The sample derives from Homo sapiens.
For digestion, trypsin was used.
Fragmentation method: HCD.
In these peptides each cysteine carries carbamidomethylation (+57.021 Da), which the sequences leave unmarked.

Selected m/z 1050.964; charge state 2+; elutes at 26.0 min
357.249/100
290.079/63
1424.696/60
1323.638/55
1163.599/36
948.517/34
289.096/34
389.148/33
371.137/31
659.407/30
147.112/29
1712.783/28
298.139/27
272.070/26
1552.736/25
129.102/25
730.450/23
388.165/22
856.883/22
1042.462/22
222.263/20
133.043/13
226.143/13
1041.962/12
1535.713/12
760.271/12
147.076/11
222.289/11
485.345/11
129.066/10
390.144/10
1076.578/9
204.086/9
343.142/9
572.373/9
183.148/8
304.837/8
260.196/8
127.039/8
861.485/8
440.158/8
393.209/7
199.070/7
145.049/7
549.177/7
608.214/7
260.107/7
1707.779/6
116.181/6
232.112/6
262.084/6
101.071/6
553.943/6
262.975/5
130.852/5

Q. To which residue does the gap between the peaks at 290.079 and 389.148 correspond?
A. The match is valine (V): gap 99.069, residue mass 99.068.

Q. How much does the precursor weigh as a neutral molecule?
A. The neutral mass is 2099.913 Da, from (m/z − 1.00728) × 2.

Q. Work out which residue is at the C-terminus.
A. Lysine (K).

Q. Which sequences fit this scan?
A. ECVCQTCSQSMASSKPIK 0.99

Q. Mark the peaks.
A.
y1: 147.11
y2: 260.20
y3: 357.25
y4: 485.35
y5: 572.37
y6: 659.41
y7: 730.45
y8: 861.49
y9: 948.52
y10: 1076.58
y11: 1163.60
y12: 1323.64
y13: 1424.70
y14: 1552.74
y15: 1712.78
y15(2+): 856.88
b2: 290.08
b3: 389.15
b4: 549.18
y1-H2O: 129.10
y14-NH3: 1535.71
b2-H2O: 272.07
b3-H2O: 371.14
b6-H2O: 760.27
a2: 262.08
precursor-H2O(2+): 1041.96
precursor-NH3(2+): 1042.46
internal CV-CO: 232.11
internal CV: 260.11
internal CQ: 289.10
internal VCQ: 388.17
internal CQT: 390.14
Q immonium: 101.07
C(cam) immonium: 133.04

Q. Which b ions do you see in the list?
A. b2, b3 and b4.

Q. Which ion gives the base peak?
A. The ion y3 gives the peak at m/z 357.249; it corresponds to the last 3 residues (PIK), charge 1+.